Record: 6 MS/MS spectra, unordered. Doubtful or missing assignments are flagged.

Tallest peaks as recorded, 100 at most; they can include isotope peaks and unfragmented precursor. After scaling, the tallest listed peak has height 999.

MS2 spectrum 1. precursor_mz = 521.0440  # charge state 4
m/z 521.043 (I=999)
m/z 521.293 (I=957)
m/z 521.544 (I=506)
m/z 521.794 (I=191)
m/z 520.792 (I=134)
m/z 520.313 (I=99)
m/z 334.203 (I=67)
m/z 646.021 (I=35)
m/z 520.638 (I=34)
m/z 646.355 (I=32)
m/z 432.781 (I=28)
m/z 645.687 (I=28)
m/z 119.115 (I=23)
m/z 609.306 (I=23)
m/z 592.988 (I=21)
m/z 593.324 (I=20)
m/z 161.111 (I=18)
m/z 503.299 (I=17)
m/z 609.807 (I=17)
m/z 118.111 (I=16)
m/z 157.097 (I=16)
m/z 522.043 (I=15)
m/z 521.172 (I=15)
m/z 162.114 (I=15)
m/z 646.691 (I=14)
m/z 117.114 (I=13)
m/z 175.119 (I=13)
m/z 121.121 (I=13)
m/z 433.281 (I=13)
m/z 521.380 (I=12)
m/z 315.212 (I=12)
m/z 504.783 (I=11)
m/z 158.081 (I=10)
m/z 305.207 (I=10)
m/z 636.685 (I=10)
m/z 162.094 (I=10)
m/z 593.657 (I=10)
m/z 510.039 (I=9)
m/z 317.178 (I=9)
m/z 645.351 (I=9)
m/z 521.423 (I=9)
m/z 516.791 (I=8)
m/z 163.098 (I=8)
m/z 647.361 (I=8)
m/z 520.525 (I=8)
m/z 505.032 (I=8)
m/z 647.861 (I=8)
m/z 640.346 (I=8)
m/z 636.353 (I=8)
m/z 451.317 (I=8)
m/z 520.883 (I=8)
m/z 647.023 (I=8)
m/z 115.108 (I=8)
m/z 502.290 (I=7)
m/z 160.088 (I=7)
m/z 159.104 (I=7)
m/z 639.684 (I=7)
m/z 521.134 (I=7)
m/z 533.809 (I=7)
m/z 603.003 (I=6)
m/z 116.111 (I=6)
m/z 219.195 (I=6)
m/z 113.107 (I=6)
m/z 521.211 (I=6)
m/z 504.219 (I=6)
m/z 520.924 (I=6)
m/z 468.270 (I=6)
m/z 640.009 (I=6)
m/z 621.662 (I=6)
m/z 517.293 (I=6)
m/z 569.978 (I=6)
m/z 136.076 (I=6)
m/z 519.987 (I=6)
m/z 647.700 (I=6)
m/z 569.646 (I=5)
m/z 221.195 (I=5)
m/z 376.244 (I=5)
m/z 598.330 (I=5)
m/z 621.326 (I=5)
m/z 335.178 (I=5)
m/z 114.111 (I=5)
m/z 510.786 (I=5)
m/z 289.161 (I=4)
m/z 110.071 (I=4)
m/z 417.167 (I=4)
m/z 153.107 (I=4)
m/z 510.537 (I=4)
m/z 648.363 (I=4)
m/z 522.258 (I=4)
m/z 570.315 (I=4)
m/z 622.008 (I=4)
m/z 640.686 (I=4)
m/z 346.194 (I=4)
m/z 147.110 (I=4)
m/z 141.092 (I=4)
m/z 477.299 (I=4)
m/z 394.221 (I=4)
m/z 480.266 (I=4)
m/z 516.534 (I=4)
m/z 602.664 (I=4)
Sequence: (+304.21)-YYRVESDGK(+304.21)VTR, 0.95
Elemental formula: C78[13C]14H149N25[15N]2O27
Error: -2.8 ppm
Bond coverage: 8 of 11
Protein: Ubiquitin extension protein 3 (UBI3, B7FY02)
Measured neutral mass: 2080.147 Da
Annotation:
- y1+, 175.119
- y5++, 432.781
- y7++, 533.809
- y8++, 598.330
- b1+, 468.270
- b3++, 394.221
- b7++, 609.306
- b9+++, 569.646
- b10+++, 602.664
- b11+++, 636.353
- prec-H2O++++, 516.534
- prec-NH3++++, 516.791
- prec++++, 521.043
- imm(Y), 136.076
- tag reporter, 113.107
- tag reporter, 114.111
- tag reporter, 115.108
- tag reporter, 116.111
- tag reporter, 117.114
- tag reporter, 118.111
- tag reporter, 119.115
- tag reporter, 121.121
- y5++ M+1, 433.281
- b9+++ M+1, 569.978
- b9+++ M+2, 570.315
- b10+++ M+1, 603.003
- b7++ M+1, 609.807
- b11+++ M+1, 636.685

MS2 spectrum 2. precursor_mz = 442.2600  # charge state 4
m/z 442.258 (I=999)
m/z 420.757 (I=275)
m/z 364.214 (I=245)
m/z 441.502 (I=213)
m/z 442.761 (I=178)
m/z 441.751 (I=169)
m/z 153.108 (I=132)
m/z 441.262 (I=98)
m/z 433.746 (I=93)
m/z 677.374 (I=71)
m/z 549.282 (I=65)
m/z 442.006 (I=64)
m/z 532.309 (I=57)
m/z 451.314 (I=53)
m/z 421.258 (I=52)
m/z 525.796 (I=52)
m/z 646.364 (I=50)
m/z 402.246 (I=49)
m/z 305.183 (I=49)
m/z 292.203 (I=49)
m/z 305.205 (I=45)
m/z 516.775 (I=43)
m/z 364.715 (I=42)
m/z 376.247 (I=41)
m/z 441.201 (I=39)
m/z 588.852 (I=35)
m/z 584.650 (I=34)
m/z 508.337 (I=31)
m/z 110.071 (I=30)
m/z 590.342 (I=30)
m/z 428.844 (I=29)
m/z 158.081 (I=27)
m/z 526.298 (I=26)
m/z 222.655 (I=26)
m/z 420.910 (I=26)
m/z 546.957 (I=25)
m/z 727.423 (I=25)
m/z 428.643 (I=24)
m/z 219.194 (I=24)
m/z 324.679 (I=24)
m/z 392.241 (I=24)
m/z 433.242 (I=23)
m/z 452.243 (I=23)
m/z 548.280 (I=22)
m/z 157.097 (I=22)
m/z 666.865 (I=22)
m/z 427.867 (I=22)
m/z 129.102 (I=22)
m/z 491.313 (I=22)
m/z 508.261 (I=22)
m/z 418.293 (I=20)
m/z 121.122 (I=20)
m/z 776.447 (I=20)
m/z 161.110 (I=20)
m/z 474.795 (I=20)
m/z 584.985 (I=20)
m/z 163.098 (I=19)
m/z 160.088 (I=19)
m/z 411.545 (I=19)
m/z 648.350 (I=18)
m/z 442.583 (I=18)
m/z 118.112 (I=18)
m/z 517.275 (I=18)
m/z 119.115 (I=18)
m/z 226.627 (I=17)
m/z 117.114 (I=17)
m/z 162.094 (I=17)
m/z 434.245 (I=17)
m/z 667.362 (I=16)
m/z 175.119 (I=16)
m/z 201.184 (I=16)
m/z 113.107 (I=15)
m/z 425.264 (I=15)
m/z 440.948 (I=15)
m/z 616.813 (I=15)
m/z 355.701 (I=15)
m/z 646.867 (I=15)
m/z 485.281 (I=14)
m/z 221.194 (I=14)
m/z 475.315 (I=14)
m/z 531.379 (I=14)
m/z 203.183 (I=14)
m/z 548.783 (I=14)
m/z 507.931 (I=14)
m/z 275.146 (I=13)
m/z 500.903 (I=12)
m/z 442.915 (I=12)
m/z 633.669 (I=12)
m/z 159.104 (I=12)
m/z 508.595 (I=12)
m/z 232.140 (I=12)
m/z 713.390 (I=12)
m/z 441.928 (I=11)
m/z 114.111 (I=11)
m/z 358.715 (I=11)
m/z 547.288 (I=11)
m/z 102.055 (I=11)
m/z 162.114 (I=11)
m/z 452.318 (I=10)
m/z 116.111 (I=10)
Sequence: (+304.21)-AVDIDVQNK(+304.21)R, 0.75
Measured neutral mass: 1765.011 Da
Annotation:
- y1+, 175.119
- y4++, 425.264
- y5++, 474.795
- y6++, 532.309
- y7++, 588.852
- y8++, 646.364
- b1+, 376.247
- b2+, 475.315
- b3+, 590.342
- tag reporter, 113.107
- tag reporter, 114.111
- tag reporter, 116.111
- tag reporter, 117.114
- tag reporter, 118.112
- tag reporter, 119.115
- tag reporter, 121.122
- y8++ M+1, 646.867

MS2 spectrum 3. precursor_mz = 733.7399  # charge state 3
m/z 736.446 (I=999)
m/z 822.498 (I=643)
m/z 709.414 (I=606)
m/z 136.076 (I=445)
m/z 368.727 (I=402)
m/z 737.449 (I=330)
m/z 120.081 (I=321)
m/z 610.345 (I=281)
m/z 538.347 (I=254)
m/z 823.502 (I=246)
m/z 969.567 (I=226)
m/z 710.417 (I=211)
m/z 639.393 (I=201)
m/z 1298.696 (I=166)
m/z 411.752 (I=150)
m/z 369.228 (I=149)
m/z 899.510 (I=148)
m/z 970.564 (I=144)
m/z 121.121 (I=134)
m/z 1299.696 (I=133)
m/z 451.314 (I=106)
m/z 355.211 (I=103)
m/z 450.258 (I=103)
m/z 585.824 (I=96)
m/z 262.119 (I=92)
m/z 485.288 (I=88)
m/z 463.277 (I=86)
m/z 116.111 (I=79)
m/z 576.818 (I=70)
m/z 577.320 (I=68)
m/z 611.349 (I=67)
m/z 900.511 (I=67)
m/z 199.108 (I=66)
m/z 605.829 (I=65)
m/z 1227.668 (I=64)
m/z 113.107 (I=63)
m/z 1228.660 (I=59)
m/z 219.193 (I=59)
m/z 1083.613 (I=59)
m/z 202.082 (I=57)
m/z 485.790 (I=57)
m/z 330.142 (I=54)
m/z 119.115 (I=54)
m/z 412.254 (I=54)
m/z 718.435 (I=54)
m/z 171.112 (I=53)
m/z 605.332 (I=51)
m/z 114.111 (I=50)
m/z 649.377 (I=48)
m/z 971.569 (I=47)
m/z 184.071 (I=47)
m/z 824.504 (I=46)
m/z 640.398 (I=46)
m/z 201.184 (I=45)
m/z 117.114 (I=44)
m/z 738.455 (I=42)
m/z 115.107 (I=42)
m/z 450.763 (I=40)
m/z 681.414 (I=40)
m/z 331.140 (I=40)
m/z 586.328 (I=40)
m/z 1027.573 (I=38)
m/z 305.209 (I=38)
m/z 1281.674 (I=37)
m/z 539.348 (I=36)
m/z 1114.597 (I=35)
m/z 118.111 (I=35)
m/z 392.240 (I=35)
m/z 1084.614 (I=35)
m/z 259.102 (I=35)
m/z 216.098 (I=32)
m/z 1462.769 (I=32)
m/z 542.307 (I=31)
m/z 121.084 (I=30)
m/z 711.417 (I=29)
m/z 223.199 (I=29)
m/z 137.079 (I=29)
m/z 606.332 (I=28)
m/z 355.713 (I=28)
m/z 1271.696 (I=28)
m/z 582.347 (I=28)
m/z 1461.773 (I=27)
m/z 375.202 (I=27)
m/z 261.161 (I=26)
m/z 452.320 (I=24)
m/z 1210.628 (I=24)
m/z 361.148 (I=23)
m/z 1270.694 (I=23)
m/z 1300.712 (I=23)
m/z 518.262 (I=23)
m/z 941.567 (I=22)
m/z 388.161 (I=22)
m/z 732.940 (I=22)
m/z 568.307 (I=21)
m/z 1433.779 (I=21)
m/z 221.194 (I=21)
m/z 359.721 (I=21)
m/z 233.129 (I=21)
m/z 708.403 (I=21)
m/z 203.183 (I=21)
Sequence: not identified
Measured neutral mass: 2198.198 Da

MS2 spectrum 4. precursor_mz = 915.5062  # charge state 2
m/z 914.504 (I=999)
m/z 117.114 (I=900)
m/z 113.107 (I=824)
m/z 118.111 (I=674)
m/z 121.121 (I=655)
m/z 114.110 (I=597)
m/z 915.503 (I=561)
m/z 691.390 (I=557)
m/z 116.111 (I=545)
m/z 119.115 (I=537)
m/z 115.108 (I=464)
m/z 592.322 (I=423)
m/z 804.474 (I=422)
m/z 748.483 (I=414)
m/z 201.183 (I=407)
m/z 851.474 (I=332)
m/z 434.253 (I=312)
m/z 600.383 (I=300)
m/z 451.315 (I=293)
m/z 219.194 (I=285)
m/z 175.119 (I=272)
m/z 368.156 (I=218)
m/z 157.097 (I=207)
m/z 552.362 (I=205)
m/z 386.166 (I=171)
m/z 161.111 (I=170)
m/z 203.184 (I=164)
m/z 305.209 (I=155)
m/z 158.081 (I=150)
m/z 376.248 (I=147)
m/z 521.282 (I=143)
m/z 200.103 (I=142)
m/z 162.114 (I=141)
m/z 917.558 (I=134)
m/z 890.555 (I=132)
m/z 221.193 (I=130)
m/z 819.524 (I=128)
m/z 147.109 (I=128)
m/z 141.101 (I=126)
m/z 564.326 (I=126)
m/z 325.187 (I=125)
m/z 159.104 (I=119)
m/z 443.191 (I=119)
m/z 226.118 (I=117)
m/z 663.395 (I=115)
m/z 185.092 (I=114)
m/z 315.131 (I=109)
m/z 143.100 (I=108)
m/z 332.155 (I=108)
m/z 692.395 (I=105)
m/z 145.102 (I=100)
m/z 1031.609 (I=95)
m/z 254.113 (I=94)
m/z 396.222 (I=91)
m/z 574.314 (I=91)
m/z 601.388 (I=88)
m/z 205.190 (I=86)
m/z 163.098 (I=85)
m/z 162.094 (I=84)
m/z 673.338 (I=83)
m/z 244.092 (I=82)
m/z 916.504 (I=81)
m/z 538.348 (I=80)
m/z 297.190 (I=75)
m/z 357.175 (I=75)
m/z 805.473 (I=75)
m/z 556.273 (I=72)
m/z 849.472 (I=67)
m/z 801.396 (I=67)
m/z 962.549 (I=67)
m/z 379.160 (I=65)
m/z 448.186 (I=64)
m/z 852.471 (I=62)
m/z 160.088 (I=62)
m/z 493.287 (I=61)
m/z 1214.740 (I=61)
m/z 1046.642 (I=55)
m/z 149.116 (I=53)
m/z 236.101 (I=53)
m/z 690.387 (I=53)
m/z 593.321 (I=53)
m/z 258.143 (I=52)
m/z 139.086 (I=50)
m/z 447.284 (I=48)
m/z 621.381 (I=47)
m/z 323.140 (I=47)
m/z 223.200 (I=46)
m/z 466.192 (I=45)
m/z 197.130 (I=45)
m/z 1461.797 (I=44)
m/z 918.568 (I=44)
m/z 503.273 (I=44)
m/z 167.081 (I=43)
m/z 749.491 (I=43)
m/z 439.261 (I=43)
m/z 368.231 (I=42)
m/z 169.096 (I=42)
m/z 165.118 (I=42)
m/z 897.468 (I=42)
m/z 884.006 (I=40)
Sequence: (+42.01)-STPSSNPAGVAAPVTK(+304.21), 0.80
Measured neutral mass: 1828.998 Da
Annotation:
- y1+, 451.315
- y2+, 552.362
- y4+, 748.483
- y5+, 819.524
- y6+, 890.555
- y8+, 1046.642
- y10+, 1214.740
- intact tag, 305.209
- tag reporter, 113.107
- tag reporter, 114.110
- tag reporter, 115.108
- tag reporter, 116.111
- tag reporter, 117.114
- tag reporter, 118.111
- tag reporter, 119.115
- tag reporter, 121.121
- y4+ M+1, 749.491

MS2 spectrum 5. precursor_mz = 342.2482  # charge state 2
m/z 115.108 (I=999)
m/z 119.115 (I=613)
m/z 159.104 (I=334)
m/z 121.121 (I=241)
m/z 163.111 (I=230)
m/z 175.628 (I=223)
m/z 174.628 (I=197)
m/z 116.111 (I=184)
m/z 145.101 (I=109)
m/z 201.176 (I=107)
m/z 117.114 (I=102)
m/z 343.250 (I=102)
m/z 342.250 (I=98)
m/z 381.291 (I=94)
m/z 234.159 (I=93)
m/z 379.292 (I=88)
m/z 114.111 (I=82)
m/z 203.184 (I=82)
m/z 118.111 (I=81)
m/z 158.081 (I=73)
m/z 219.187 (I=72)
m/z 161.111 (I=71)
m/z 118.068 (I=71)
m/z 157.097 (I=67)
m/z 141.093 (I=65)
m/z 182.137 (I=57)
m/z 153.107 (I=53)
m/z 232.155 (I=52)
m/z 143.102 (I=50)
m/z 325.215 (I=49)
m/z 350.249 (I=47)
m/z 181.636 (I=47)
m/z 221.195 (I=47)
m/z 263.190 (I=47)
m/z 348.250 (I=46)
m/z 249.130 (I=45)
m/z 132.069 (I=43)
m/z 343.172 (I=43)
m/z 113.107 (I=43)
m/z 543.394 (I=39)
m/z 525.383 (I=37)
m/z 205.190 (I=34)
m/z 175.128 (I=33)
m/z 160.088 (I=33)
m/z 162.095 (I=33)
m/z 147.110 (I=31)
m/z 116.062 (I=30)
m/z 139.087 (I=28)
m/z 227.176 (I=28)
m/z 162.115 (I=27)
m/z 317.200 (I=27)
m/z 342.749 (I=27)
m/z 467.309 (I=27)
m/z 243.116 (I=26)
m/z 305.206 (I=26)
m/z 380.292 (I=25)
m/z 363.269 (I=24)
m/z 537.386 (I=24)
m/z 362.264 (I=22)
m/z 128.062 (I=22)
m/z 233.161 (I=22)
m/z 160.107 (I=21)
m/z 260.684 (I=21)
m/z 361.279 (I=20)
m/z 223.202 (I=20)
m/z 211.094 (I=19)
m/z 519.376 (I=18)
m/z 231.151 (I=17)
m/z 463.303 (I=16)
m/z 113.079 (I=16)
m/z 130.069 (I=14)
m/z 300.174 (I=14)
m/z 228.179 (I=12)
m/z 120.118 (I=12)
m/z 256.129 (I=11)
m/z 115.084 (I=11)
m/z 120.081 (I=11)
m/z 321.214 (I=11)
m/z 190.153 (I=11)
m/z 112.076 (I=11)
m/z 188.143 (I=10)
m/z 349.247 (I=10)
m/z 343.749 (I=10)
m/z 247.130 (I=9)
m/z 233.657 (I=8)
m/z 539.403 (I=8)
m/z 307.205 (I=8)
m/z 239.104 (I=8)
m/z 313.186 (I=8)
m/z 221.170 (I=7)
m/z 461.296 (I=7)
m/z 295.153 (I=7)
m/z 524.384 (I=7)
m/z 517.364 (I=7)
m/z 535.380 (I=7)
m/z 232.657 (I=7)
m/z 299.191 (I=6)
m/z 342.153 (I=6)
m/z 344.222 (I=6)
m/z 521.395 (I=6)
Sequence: unidentified
Measured neutral mass: 682.482 Da

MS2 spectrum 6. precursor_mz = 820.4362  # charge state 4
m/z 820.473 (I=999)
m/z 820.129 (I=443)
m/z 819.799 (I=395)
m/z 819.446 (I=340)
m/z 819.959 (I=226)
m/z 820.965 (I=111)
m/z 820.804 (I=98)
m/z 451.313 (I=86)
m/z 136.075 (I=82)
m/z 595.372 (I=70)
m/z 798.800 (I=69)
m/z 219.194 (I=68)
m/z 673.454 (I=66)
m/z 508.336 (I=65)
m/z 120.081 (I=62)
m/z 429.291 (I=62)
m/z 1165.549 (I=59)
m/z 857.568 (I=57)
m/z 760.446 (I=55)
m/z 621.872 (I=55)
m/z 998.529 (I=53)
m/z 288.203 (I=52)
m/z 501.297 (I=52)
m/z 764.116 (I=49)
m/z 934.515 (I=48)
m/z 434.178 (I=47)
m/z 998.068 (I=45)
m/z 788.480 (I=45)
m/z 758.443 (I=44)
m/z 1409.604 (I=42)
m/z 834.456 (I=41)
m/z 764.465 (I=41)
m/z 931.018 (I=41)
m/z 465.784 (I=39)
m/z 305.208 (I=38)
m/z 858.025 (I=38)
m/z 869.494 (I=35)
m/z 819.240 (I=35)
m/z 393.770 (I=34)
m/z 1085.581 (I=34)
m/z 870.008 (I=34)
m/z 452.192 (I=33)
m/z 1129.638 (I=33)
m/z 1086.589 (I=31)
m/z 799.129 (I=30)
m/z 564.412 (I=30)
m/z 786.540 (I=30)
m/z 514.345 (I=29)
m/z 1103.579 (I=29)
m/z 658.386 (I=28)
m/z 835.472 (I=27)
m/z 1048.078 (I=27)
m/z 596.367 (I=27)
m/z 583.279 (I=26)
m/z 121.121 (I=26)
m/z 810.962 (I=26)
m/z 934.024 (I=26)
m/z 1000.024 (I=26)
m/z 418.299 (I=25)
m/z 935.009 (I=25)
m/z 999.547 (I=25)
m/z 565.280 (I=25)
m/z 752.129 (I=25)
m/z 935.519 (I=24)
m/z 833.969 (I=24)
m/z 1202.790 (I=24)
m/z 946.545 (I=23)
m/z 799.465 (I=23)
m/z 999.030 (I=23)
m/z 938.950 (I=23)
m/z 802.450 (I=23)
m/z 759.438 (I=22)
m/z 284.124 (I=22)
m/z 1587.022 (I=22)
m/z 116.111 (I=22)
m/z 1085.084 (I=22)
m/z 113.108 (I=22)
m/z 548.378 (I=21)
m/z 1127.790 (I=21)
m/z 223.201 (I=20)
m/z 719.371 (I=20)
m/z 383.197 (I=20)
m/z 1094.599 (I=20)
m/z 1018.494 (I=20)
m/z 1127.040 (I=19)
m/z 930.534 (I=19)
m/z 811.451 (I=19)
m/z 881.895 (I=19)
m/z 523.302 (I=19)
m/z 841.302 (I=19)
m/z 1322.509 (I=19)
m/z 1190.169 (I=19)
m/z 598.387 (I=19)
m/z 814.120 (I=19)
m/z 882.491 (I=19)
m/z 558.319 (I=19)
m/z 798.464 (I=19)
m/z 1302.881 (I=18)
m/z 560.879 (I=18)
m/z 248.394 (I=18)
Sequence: (+304.21)-LAIALALGAPADVYLIDEPSAYLDSEQR, 0.60
Measured neutral mass: 3277.716 Da
Annotation:
- y10+, 1165.549
- y10++, 583.279
- y12+, 1409.604
- b1+, 418.299
- b4+, 673.454
- b5+, 786.540
- b6+, 857.568
- imm(Y), 136.075
- tag reporter, 113.108
- tag reporter, 116.111
- tag reporter, 121.121

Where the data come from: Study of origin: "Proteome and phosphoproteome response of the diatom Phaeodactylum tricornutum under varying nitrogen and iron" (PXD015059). Source organism: Phaeodactylum tricornutum. The proteins underwent trypsin digestion. The data come from LTQ Orbitrap Velos.